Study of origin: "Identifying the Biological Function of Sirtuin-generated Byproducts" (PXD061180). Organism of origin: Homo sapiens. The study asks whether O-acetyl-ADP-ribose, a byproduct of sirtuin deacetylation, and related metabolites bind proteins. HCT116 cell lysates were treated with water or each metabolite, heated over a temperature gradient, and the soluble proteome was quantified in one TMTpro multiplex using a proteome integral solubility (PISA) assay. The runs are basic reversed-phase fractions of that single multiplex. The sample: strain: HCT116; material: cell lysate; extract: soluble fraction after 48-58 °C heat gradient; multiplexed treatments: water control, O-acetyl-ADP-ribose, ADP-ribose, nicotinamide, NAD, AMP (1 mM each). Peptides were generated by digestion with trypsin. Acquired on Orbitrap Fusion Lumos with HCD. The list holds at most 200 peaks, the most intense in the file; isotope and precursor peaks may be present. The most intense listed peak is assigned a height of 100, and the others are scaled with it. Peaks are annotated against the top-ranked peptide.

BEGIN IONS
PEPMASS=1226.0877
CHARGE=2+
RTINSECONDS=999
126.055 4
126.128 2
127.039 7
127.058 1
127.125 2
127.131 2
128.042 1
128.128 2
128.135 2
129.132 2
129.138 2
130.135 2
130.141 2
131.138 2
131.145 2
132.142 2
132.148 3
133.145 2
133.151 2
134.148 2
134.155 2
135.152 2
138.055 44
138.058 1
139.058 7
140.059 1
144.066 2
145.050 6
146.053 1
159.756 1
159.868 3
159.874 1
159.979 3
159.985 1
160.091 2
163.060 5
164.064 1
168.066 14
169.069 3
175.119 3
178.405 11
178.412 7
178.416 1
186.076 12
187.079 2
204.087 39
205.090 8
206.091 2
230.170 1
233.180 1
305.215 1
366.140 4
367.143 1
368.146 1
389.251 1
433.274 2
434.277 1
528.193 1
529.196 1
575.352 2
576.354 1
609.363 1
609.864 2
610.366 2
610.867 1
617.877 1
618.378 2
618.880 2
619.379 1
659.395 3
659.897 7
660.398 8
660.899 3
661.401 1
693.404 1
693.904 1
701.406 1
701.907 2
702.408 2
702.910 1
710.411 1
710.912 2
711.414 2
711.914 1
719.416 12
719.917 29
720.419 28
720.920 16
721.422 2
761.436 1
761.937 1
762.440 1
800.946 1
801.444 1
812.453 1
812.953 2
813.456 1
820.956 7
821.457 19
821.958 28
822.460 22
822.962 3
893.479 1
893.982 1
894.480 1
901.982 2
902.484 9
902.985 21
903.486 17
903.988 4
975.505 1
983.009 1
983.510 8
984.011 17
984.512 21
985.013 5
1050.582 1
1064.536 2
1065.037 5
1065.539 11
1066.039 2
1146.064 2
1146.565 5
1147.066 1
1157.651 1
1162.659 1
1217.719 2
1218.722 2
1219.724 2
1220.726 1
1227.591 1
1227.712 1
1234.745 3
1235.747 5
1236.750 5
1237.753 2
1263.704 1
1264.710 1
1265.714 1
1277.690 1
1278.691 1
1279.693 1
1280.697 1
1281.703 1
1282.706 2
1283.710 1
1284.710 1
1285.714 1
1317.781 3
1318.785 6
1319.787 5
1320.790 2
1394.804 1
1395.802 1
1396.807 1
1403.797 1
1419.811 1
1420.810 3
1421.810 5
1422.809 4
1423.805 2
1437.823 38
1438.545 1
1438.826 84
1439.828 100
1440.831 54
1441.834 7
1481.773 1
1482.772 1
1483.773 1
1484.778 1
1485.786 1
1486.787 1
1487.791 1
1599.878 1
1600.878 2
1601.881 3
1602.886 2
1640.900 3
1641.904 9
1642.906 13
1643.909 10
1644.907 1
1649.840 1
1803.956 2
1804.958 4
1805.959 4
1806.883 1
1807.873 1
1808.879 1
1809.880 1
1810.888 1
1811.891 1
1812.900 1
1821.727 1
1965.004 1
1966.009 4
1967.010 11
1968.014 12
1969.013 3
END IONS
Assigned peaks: 175.12 is y1 +R; 389.25 is y3 +TL; 575.35 is y5 +SV; 433.27 is b1 +(+304.21)-Q; 660.40 is b3 +NI; 138.06 is ox HexNAc fragment; 144.07 is ox HexNAc fragment; 168.07 is ox HexNAc-2H2O; 186.08 is ox HexNAc-H2O; 204.09 is ox HexNAc; 366.14 is ox HexHexNAc; 528.19 is ox Hex2HexNAc; 617.88 is Y0++; 719.42 is Y1++; 820.96 is Y2++; 901.98 is Y3++; 983.01 is Y4++; 1234.75 is Y0; 1437.82 is Y1; 1640.90 is Y2; 1965.00 is Y4; 305.22 is whole tag; 126.13 is tag reporter; 127.13 is tag reporter; 127.13 is tag reporter; 128.13 is tag reporter; 128.14 is tag reporter; 129.13 is tag reporter; 129.14 is tag reporter; 130.14 is tag reporter; 130.14 is tag reporter; 131.14 is tag reporter; 131.15 is tag reporter; 132.14 is tag reporter; 132.15 is tag reporter; 133.15 is tag reporter; 133.15 is tag reporter; 134.15 is tag reporter; 134.16 is tag reporter; 135.15 is tag reporter; 139.06 is ox HexNAc fragment iso1; 169.07 is ox HexNAc-2H2O iso1; 187.08 is ox HexNAc-H2O iso1; 205.09 is ox HexNAc iso1; 206.09 is ox HexNAc iso2; 367.14 is ox HexHexNAc iso1; 368.15 is ox HexHexNAc iso2; 434.28 is b1 iso1; 529.20 is ox Hex2HexNAc iso1; 576.35 is y5 iso1; 661.40 is b3 iso1
Possible peptides:
1. (+304.21)-QN(+1216.42)ISVTLR (0.90)
Mods: a TMTpro tag on the N-terminus and an N-glycan of composition HexNAc2Hex5 on N2; Calculated mass: 2450.1594 Da; Precursor error: +0.6 ppm; Share of listed intensity explained: 25%; Bond coverage: 4 of 7; Measured neutral mass: 2450.161 Da; Residues whose order the peaks leave open: N2-I3, S4-V5, T6-L7